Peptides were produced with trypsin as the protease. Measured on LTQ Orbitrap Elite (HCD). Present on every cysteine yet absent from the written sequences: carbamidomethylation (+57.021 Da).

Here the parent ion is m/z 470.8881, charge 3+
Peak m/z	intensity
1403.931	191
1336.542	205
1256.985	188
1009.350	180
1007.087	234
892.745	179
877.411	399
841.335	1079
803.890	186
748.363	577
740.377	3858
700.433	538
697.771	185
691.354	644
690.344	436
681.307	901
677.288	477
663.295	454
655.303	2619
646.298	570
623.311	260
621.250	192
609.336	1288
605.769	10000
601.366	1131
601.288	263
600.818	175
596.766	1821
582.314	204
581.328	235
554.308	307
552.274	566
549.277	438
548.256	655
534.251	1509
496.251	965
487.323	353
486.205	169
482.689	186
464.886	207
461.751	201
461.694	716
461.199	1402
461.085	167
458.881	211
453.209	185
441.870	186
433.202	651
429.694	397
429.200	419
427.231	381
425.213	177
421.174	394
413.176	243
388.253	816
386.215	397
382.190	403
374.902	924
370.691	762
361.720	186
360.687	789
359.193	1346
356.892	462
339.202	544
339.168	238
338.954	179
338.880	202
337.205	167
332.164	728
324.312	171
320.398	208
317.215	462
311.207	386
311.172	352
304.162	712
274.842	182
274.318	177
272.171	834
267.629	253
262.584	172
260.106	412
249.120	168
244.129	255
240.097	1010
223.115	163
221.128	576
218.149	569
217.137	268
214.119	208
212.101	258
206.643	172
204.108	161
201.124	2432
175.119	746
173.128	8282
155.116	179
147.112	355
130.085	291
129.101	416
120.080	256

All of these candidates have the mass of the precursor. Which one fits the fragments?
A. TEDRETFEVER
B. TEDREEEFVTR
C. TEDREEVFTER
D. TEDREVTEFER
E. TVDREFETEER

The answer is E.

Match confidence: firm, 99%
Explained peaks:
y1: 175.119
y2: 304.162
y3: 433.202
y4: 534.251
y4^2: 267.629
y5: 663.295
y8^2: 548.256
y9^2: 605.769
y10^2: 655.303
b2: 201.124
b5: 601.288
b6: 748.363
b7: 877.411
y7-H2O^2: 461.199
y7-NH3^2: 461.694
y9-H2O^2: 596.766
y10-H2O^2: 646.298
a2: 173.128
prec-H2O^3: 464.886
imm F: 120.080